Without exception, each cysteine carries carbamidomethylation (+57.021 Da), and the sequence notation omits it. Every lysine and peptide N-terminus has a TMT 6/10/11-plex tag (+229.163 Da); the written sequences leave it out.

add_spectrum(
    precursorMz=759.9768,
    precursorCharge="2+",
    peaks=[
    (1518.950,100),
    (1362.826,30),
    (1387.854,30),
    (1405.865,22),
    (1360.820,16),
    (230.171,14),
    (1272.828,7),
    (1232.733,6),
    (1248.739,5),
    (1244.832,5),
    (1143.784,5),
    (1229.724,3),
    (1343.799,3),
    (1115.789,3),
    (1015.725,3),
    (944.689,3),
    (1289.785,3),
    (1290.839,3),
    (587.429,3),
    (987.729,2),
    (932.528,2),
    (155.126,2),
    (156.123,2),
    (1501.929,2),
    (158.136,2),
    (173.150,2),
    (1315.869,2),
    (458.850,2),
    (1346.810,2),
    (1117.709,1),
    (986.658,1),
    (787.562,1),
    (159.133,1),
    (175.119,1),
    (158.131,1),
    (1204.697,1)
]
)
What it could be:
1) KKAQEDL	almost certain, 98%
Elemental formula: C59[13C]12H122N13[15N]3O19
Theoretical neutral mass: 1517.9386 Da
Share of listed intensity explained: 60%
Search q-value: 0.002
Protein: Protein disulfide-isomerase A3 (PDIA3, P30101)
Residues: 499-505
Organism: Homo sapiens
Measured neutral mass: 1517.939 Da
Residues whose order the peaks leave open: none
Ions assigned:
y6	932.528
b1	587.429
b2	944.689
b3	1015.725
b4	1143.784
b5	1272.828
b6	1387.854
a3	987.729
a4	1115.789
a5	1244.832
p	1518.950
intact tag	230.171

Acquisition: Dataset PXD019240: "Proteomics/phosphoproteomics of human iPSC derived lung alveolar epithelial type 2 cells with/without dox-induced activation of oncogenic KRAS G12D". The biological material was derived from Homo sapiens. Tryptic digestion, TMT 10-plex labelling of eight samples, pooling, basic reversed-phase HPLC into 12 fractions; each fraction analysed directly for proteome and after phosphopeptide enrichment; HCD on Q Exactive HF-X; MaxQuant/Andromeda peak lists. Sample conditions: strain: iPSC line with NKX2-1 GFP and SFTPC tdTomato reporters; material: iPSC-derived alveolar epithelial type 2 cells; genotype: doxycycline-inducible KRAS G12D in AAVS1; extract: whole proteome; tmt mix: doxycycline vs vehicle. The enzyme used for digestion was trypsin. Tandem mass spectra were obtained on Q Exactive HF-X. Processing: isotope clusters collapsed and converted to charge 1; other peaks left as measured.